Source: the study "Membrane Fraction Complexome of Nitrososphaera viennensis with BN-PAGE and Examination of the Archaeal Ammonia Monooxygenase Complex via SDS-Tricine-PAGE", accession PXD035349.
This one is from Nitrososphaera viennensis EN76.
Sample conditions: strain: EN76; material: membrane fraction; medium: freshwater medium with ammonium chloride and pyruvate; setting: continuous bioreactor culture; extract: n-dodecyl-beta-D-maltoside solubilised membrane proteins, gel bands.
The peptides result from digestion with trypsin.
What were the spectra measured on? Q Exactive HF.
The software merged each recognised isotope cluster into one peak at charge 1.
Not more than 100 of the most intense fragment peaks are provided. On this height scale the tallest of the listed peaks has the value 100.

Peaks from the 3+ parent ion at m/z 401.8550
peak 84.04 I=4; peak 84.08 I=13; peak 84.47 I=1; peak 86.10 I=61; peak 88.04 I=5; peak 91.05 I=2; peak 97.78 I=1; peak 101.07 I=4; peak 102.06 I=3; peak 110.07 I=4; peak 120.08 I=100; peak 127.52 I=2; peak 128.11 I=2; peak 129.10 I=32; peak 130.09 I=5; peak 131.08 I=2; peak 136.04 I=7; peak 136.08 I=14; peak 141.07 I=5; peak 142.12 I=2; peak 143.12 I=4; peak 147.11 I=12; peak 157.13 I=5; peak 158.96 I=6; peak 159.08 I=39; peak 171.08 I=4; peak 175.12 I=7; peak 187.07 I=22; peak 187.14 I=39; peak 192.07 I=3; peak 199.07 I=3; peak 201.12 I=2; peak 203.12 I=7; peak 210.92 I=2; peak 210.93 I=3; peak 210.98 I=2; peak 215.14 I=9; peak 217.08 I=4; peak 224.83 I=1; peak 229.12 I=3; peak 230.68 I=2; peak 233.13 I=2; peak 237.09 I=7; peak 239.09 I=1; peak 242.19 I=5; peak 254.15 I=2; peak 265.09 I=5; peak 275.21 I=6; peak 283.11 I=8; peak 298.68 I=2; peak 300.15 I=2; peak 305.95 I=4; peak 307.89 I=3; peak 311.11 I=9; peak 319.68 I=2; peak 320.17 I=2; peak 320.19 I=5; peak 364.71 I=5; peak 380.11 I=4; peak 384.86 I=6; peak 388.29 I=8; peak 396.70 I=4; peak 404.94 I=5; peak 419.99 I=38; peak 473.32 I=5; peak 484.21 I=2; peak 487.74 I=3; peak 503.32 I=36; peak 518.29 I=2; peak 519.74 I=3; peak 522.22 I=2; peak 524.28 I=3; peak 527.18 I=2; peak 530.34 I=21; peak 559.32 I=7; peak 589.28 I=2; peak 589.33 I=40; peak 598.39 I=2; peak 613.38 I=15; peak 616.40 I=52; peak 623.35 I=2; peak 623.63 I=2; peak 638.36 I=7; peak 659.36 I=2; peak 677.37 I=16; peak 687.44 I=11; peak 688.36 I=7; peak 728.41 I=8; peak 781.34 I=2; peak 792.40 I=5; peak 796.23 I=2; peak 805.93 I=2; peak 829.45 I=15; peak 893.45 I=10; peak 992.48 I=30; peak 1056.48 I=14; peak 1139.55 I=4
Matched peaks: y1 = 147.11 | y4 = 473.32 | y5 = 530.34 | y6 = 677.37 | y7 = 792.40 | y7 2+ = 396.70 | y8 = 893.45 | y9 = 1056.48 | b2 = 311.11 | b4 = 527.18 | y1-H2O = 129.10 | y1-NH3 = 130.09 | y6-CH4SO = 613.38 | y7-CH4SO = 728.41 | y7-CH4SO 2+ = 364.71 | y8-CH4SO = 829.45 | y9-CH4SO = 992.48 | y9-H2O 2+ = 519.74 | a2 = 283.11 | internal M[Dioxidation]TD = 380.11 | imm(K-NH3) = 84.08 | imm(L/I) = 86.10 | imm(D) = 88.04 | imm(F) = 120.08
Likeliest peptide: FM[Dioxidation]TDM[Oxidation]GGLRK (moderate, 75%)